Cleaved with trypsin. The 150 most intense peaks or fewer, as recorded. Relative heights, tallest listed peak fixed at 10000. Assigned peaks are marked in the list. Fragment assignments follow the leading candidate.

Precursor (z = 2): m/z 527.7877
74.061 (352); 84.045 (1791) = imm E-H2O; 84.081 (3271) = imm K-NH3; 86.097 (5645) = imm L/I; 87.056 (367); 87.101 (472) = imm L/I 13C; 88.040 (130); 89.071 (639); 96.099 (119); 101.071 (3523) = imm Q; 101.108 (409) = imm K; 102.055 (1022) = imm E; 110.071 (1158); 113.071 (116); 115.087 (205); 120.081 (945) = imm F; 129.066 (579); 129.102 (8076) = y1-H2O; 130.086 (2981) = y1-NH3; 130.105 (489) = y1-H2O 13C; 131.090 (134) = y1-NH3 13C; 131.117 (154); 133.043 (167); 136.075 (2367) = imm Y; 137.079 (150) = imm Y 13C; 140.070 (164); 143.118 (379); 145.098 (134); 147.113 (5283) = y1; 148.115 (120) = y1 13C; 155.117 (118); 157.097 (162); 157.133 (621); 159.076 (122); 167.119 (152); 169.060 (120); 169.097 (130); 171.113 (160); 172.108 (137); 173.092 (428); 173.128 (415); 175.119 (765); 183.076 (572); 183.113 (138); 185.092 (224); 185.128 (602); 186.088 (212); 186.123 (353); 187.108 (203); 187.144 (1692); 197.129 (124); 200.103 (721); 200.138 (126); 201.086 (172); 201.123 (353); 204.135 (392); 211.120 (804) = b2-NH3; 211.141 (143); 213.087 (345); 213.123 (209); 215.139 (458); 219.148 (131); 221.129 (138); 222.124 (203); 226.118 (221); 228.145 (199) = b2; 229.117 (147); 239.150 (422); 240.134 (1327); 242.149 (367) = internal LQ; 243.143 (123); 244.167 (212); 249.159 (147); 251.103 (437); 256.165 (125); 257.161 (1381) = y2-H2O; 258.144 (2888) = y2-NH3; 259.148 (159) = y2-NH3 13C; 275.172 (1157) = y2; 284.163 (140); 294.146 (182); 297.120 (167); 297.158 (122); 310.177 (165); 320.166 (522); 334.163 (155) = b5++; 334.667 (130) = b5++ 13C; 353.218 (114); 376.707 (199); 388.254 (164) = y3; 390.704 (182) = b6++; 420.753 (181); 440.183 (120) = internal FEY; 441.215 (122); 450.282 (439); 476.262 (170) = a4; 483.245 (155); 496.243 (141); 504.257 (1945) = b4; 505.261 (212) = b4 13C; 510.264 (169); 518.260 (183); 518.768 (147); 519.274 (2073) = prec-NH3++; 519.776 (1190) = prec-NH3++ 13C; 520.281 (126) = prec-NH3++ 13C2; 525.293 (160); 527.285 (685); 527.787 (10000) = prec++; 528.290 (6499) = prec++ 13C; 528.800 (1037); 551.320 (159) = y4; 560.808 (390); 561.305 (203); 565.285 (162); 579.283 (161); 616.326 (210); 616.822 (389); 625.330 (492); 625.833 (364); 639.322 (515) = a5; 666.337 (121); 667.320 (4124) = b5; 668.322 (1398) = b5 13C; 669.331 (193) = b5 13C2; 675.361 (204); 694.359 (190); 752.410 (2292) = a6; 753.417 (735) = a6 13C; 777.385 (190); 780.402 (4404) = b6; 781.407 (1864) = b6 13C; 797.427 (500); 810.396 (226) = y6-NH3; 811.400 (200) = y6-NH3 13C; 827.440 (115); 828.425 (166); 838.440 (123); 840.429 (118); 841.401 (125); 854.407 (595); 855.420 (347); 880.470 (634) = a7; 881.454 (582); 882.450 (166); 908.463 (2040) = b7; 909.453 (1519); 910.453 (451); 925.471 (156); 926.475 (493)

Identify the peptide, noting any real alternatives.
ARFEYLQK [99%]

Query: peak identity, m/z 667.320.
Identity of m/z 667.320: b5 - the first 5 residues (ARFEY), charge 1+.

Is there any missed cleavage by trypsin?
Missed cleavages: 1; C-terminal to R2.

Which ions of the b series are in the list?
b2, b4, b5, b6 and b7.

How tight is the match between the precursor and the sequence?
The error is +0.1 ppm, given a calculated m/z of 527.7876.